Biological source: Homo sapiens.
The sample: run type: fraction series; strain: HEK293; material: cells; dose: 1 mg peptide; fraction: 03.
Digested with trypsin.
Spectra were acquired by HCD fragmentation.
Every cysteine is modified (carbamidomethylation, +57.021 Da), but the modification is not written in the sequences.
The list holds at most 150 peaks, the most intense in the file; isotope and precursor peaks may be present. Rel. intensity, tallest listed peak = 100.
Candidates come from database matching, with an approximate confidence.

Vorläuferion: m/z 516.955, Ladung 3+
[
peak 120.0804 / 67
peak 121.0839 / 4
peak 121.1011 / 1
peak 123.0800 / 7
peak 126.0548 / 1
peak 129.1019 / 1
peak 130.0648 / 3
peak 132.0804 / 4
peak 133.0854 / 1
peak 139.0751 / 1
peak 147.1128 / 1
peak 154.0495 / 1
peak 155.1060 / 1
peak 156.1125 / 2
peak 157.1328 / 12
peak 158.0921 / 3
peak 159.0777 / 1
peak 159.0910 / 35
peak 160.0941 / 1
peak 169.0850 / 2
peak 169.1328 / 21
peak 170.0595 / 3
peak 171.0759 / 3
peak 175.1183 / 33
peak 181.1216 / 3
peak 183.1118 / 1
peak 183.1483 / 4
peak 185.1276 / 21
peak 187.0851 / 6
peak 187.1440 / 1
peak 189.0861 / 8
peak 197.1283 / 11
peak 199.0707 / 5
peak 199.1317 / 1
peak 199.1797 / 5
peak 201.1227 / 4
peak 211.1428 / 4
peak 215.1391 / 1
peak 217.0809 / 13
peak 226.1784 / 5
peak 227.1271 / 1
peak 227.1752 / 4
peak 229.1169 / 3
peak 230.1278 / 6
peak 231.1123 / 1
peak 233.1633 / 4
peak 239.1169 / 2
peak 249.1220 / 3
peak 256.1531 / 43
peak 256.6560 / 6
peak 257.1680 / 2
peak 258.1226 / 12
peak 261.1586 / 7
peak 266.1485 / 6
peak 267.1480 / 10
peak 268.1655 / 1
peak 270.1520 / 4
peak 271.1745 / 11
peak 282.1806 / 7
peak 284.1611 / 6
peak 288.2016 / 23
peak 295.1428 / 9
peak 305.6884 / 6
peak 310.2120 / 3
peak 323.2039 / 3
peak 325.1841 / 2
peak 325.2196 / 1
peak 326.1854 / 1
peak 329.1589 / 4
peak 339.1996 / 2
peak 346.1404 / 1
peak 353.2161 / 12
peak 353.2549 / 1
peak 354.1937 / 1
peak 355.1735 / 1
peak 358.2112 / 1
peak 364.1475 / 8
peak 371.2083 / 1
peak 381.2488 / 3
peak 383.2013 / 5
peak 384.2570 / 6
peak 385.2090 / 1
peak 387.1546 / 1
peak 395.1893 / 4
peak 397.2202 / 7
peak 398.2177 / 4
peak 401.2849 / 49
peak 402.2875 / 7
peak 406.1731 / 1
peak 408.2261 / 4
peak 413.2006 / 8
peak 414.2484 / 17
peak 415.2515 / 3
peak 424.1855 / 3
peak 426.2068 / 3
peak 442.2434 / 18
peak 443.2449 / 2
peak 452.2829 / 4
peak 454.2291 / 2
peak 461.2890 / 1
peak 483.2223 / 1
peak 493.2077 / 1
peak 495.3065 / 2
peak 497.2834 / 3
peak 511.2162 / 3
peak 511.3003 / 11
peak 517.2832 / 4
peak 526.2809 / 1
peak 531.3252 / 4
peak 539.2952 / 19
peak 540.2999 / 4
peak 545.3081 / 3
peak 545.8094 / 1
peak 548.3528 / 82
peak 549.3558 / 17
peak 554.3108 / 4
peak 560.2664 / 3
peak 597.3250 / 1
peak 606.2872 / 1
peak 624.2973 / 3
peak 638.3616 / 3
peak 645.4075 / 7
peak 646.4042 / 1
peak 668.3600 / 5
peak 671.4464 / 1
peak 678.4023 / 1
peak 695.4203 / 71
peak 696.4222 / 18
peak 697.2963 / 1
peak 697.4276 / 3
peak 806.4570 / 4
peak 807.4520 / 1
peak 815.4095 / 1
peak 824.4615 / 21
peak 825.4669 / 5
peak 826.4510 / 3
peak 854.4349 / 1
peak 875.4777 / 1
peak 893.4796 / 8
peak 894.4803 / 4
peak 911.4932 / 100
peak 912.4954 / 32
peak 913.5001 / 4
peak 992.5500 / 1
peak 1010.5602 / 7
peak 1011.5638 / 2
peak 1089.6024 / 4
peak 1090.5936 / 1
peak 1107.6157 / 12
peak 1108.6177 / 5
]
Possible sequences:
1. IAAWPVSEFFLIR (prob. 99%)
Formula: C77H113N17O17
Monoisotopic mass: 1547.8500 Da
Intensity explained: 79%
Taxon: Homo sapiens
Neutral mass: 1547.843 Da
What each peak is: 120.0804 -> immonium F | 121.0839 -> immonium F M+1 | 157.1328 -> a2 | 158.0921 -> y1-NH3 | 159.0910 -> immonium W | 160.0941 -> immonium W M+1 | 169.1328 -> int PV-CO | 175.1183 -> y1 | 185.1276 -> b2 | 189.0861 -> int SE-CO | 197.1283 -> int PV | 199.0707 -> int SE-H2O | 199.1797 -> int LI-CO | 217.0809 -> int SE | 227.1752 -> int LI | 230.1278 -> int AW-CO | 233.1633 -> int FL-CO | 258.1226 -> int AW | 261.1586 -> int FL | 266.1485 -> int PVS-H2O | 267.1480 -> int FF-CO | 271.1745 -> y2-NH3 | 284.1611 -> int PVS | 288.2016 -> y2 | 295.1428 -> int FF | 329.1589 -> int AAW | 346.1404 -> int SEF-H2O | 355.1735 -> int AWP | 364.1475 -> int SEF | 384.2570 -> y3-NH3 | 401.2849 -> y3 | 402.2875 -> y3 M+1 | 406.1731 -> int EFF-H2O | 408.2261 -> int FFL | 413.2006 -> int PVSE | 414.2484 -> a4 | 415.2515 -> a4 M+1 | 424.1855 -> int EFF | 442.2434 -> b4 | 443.2449 -> b4 M+1 | 511.2162 -> int SEFF | 511.3003 -> a5 | 531.3252 -> y4-NH3 | 539.2952 -> b5 | 540.2999 -> b5 M+1 | 545.3081 -> y9-H2O++ | 545.8094 -> y9-H2O++ M+1 | 548.3528 -> y4 | 549.3558 -> y4 M+1 | 554.3108 -> y9++ | 560.2664 -> int PVSEF | 638.3616 -> b6 | 695.4203 -> y5 | 696.4222 -> y5 M+1 | 697.4276 -> y5 M+2 | 806.4570 -> y6-H2O | 824.4615 -> y6 | 825.4669 -> y6 M+1 | 854.4349 -> b8 | 893.4796 -> y7-H2O | 894.4803 -> y7-H2O M+1 | 911.4932 -> y7 | 912.4954 -> y7 M+1 | 913.5001 -> y7 M+2 | 992.5500 -> y8-H2O | 1010.5602 -> y8 | 1011.5638 -> y8 M+1 | 1089.6024 -> y9-H2O | 1107.6157 -> y9 | 1108.6177 -> y9 M+1